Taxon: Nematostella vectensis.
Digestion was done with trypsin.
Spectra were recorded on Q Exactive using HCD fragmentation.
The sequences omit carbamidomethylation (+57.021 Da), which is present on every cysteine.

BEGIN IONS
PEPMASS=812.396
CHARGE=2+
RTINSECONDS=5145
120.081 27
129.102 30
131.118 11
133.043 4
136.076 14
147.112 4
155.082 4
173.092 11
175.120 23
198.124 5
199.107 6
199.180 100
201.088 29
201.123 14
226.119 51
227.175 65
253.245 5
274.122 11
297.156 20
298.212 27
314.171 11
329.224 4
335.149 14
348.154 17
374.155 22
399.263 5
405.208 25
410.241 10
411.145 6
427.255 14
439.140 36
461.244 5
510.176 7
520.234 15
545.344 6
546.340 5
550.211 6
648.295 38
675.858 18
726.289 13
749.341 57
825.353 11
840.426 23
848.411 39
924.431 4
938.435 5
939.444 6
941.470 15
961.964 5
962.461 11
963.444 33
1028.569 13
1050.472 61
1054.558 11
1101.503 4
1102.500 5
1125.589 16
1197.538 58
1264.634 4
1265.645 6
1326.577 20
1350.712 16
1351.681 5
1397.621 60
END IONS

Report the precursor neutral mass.
1622.777 Da. Working: subtract the proton mass 1.00728 from the m/z, then multiply by 2.

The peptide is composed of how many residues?
15 residues long.

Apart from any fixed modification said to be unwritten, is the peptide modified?
Modifications to report: none.

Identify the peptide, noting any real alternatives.
LIAEFSDVTGADTER
How sure: 0.99
Lower-ranked matches: nothing close

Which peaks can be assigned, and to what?
a2 199.180; b2 227.175; y10 1050.472; y13 1397.621; y11 1197.538; y7 749.341; y8 848.411; y6 648.295; y9 963.444; internal-AE 201.088; b3 298.212; immonium F 120.081; y3 405.208; y1 175.120; y12 1326.577; internal-AEF 348.154; y4 520.234; internal-VT 201.123; b4 427.255; internal-IAE 314.171; internal-AE-CO 173.092; a4 399.263